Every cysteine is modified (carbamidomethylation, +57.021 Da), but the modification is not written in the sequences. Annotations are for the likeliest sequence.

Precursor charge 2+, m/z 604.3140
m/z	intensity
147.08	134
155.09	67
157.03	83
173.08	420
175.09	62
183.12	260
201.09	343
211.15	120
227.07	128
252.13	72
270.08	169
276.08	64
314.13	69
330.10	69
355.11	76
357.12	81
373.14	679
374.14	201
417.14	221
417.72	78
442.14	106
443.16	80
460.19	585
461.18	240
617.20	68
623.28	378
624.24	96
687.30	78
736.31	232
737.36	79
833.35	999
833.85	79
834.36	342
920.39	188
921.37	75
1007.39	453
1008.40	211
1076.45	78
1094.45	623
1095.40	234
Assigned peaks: 147.08 -> y1 +K | 276.08 -> y2 +E | 373.14 -> y3 +P | 460.19 -> y4 +S | 623.28 -> y5 +Y | 736.31 -> y6 +L | 833.35 -> y7 +P | 417.14 -> y7++ | 920.39 -> y8 +S | 1007.39 -> y9 +S | 1094.45 -> y10 +S | 201.09 -> b2 +IS | 355.11 -> y3-H2O | 442.14 -> y4-H2O | 1076.45 -> y10-H2O | 183.12 -> b2-H2O | 270.08 -> b3-H2O | 357.12 -> b4-H2O | 173.08 -> a2 | 374.14 -> y3 isotope | 461.18 -> y4 isotope | 624.24 -> y5 isotope | 737.36 -> y6 isotope | 921.37 -> y8 isotope | 1008.40 -> y9 isotope | 1095.40 -> y10 isotope
Rank 1: ISSSPLYSPEK
Match confidence: near certain
Next best: none found
Modifications: none; Formula: C54H86N12O19; Theoretical neutral mass: 1206.6132 Da; Precursor mass error: +0.2 ppm; Bonds covered: 10 of 10; Protein: DNA-directed RNA polymerase subunit beta' (rpoC2, Q110H3); Location: 525-535; Protein's organism: Trichodesmium erythraeum

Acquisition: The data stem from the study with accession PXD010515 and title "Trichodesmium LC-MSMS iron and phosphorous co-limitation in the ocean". Material from Trichodesmium erythraeum IMS101 was analysed. Sample conditions: strain: IMS101. Protease used: trypsin. The instrument used was Orbitrap Fusion. Fragment masses are of low resolution, good to about 0.5 m/z.